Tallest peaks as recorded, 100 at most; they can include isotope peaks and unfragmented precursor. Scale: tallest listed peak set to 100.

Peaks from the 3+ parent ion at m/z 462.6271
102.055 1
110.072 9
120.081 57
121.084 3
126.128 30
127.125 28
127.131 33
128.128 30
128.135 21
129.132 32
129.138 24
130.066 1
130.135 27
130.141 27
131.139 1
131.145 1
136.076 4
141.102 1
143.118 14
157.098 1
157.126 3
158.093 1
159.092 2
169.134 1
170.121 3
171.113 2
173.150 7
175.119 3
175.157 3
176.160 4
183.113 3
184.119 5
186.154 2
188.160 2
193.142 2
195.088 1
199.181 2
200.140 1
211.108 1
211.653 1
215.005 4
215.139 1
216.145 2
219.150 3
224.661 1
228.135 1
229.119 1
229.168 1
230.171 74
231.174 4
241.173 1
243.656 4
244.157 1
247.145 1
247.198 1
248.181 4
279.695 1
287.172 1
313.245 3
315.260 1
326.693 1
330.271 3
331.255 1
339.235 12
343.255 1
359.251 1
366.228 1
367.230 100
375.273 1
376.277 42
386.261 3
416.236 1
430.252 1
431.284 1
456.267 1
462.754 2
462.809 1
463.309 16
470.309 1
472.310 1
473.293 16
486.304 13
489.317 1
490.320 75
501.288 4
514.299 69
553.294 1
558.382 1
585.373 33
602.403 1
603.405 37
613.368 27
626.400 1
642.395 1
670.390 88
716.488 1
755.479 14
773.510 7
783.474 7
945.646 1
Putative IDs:
* [TMT6plex]-HFVGILNK[TMT6plex]: 99%
Precursor error: -0.1 ppm
Matched intensity: 89%
Bond coverage: 7 of 7
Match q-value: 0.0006
Protein: DNA-directed RNA polymerase I subunit RPA49 (POLR1E, Q9GZS1)
Residues: 87-94
Protein's organism: Homo sapiens
Observed mass: 1384.859 Da
Residues the ladder does not order: none
Identified fragments: immonium H = 110.07 | immonium F = 120.08 | immonium F M+1 = 121.08 | tag reporter = 126.13 | tag reporter = 127.13 | tag reporter = 127.13 | tag reporter = 128.13 | tag reporter = 128.14 | tag reporter = 129.13 | tag reporter = 129.14 | tag reporter = 130.14 | tag reporter = 130.14 | tag reporter = 131.14 | tag reporter = 131.15 | internal GI-CO = 143.12 | internal VG = 157.10 | internal GI = 171.11 | b1++ = 184.12 | internal LN-CO = 200.14 | internal FV-CO = 219.15 | internal LN = 228.14 | whole tag = 230.17 | whole tag M+1 = 231.17 | internal FV = 247.15 | b4-H2O++ = 326.69 | a1 = 339.24 | y1-NH3 = 359.25 | b1 = 367.23 | y1 = 376.28 | y2-H2O = 472.31 | y2-NH3 = 473.29 | a2 = 486.30 | y2 = 490.32 | b2 = 514.30 | a3 = 585.37 | y3 = 603.41 | b3 = 613.37 | a4 = 642.40 | b4 = 670.39 | y4 = 716.49 | a5 = 755.48 | y5 = 773.51 | b5 = 783.47

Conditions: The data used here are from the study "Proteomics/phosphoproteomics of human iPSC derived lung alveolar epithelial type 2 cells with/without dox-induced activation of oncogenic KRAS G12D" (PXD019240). The sample was obtained from Homo sapiens. Recorded for this sample: strain: iPSC line with NKX2-1 GFP and SFTPC tdTomato reporters; material: iPSC-derived alveolar epithelial type 2 cells; genotype: doxycycline-inducible KRAS G12D in AAVS1; extract: whole proteome; tmt mix: doxycycline vs vehicle. Proteins were cut into peptides with trypsin. For these measurements the instrument was Q Exactive HF-X. These are deconvoluted peaks, so an ion of higher charge, the precursor included, can appear at its 1+ m/z.